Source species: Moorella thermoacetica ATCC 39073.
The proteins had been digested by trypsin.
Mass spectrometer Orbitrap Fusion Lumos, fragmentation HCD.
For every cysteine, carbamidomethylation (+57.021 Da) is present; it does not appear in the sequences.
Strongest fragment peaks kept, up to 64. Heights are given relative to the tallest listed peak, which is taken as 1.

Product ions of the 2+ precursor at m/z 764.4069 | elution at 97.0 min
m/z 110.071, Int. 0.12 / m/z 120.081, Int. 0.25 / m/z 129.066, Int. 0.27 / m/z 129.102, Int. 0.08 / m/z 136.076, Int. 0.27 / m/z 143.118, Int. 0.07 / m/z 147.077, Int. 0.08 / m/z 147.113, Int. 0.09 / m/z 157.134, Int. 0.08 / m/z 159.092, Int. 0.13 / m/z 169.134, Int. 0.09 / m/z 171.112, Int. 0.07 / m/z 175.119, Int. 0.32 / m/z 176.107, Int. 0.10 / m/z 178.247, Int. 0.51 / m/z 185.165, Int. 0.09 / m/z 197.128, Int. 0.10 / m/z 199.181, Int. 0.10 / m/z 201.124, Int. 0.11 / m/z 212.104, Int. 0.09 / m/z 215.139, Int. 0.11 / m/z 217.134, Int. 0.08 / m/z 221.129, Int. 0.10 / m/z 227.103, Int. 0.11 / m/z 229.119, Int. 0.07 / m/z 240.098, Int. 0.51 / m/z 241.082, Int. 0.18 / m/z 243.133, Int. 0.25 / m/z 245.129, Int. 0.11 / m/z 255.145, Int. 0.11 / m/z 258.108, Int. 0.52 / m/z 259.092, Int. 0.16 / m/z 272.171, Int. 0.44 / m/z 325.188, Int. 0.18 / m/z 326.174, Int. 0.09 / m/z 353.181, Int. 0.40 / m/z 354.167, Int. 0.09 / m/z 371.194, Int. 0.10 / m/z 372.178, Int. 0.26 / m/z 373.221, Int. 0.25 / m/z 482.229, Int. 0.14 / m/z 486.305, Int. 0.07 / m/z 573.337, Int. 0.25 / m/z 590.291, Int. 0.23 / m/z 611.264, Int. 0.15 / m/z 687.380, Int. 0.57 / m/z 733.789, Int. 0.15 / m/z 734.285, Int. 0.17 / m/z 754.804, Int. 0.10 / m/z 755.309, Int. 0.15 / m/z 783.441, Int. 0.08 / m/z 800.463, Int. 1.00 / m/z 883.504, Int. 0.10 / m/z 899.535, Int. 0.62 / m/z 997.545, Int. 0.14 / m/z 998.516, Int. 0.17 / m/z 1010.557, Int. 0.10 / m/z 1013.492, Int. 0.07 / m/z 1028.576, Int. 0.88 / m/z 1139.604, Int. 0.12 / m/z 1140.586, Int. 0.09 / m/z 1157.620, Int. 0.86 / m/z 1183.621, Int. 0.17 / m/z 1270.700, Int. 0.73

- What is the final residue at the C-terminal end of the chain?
  Residue: arginine (R).

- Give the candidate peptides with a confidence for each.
  - EQLEEVLNSLTPR (confidence 99%)

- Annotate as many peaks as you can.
  y1 175.119
LT-H2O internal 197.128
SL internal 201.124
LT internal 215.139
EV internal 229.119
b2-H2O 240.098
b2-NH3 241.082
LE internal 243.133
y2-NH3 255.145
b2 258.108
EE internal 259.092
y2 272.171
b3-H2O 353.181
b3-NH3 354.167
b3 371.194
LEE internal 372.178
y3 373.221
b4-H2O 482.229
y4 486.305
y5 573.337
b5-H2O 611.264
y6 687.380
y7-NH3 783.441
y7 800.463
y8 899.535
y9-H2O 1010.557
y9 1028.576
y10-H2O 1139.604
y10-NH3 1140.586
y10 1157.620
y11 1270.700

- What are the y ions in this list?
  y1, y2, y3, y4, y5, y6, y7, y8, y9, y10 and y11.

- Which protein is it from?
  RNA polymerase sigma factor SigA (sigA, Q2RKT5), residues 291 to 303; the same sequence is also encoded elsewhere (other genes: 1).